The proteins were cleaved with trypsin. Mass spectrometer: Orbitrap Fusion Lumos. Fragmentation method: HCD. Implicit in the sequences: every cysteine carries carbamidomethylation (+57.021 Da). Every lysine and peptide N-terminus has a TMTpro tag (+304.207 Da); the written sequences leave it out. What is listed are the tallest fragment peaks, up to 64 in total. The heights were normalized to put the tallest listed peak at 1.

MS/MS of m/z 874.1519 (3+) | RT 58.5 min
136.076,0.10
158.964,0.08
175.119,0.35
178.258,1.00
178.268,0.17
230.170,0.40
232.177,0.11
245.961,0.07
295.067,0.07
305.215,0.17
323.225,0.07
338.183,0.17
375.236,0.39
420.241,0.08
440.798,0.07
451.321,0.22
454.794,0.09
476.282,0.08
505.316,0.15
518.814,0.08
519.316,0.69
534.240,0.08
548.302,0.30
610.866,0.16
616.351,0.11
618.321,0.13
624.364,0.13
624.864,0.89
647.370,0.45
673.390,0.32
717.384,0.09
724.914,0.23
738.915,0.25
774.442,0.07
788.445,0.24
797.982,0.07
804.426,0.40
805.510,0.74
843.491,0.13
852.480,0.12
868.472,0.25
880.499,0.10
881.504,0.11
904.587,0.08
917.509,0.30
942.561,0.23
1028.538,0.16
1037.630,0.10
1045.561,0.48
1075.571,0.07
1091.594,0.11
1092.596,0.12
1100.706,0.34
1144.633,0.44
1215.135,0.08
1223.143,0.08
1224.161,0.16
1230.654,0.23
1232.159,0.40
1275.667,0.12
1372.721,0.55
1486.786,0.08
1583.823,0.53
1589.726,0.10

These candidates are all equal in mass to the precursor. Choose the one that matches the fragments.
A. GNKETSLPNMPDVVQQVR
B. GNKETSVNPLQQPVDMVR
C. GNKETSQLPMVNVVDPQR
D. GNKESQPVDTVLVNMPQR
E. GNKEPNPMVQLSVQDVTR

E; GNKEPNPMVQLSVQDVTR. Compare the matched b and y ions: 6 for A, 6 for B, 6 for C, 7 for D and 21 for E.

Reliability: 99%
Marked peaks: {"175.12": "y1", "375.24": "y3", "618.32": "y5", "717.38": "y6", "804.43": "y7", "917.51": "y8", "1045.56": "y9", "1144.63": "y10", "1275.67": "y11", "1372.72": "y12", "1486.79": "y13", "1583.82": "y14", "476.28": "b2", "454.79": "b3++", "1037.63": "b4", "519.32": "b4++", "624.86": "b6++", "673.39": "b7++", "738.92": "b8++", "788.45": "b9++", "852.48": "b10++", "1028.54": "y9-NH3", "616.35": "b6-NH3++", "1215.14": "b17-NH3++", "868.47": "precursor-NH3+++", "305.22": "whole tag"}